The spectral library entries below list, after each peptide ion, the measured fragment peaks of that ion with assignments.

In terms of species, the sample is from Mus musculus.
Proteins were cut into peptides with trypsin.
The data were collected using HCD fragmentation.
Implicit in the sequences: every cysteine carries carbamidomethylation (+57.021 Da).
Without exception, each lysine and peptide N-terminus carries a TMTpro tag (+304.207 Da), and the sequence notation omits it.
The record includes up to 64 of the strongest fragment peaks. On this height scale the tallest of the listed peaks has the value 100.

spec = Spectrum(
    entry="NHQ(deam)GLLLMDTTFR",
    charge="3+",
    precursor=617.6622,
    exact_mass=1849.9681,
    mz_array=[110.071, 120.081, 136.076, 142.050, 143.118, 158.092, 159.076, 159.092, 175.119, 187.071, 199.180, 209.129, 227.176, 230.170, 237.124, 255.134, 264.665, 278.662, 287.175, 305.161, 305.214, 323.225, 343.184, 350.208, 357.697, 362.689, 363.180, 371.694, 376.251, 405.234, 405.725, 414.239, 419.233, 419.258, 419.724, 421.756, 428.237, 428.443, 451.321, 470.782, 477.300, 480.258, 484.779, 505.295, 524.283, 528.323, 528.460, 539.290, 552.368, 556.318, 573.344, 574.331, 590.384, 639.310, 726.383, 742.381, 770.350, 855.467, 883.434, 996.519, 1109.604, 1166.624, 1295.665, 1296.666],
    intensity_array=[65, 18, 10, 27, 7, 6, 6, 6, 29, 73, 11, 7, 9, 8, 7, 12, 16, 25, 20, 12, 9, 9, 23, 6, 19, 10, 12, 93, 7, 17, 8, 66, 6, 49, 8, 7, 100, 15, 29, 15, 8, 6, 27, 82, 68, 29, 11, 7, 9, 96, 22, 6, 22, 47, 6, 16, 84, 10, 95, 49, 12, 18, 7, 8],
    ann=["immonium H", "immonium F", "", "", "", "y_1-NH3", "Q(deam)G-CO internal", "", "y_1", "Q(deam)G internal", "LL-CO internal", "", "LL internal", "", "", "", "", "b_2²⁺", "", "y_2-NH3", "cleaved tag", "", "b_3²⁺", "", "", "b_4-H2O²⁺", "b_4-NH3²⁺", "b_4²⁺", "", "", "", "", "b_5-H2O²⁺", "b_1", "b_5-NH3²⁺", "", "b_5²⁺", "", "", "", "", "", "b_6²⁺", "", "y_4", "a_2", "", "b_2-NH3", "", "b_2", "", "", "", "y_5", "", "b_4", "y_6", "b_5", "y_7", "y_8", "y_9", "y_10", "y_11", "y_11 M+1"]
)
ID confidence: very high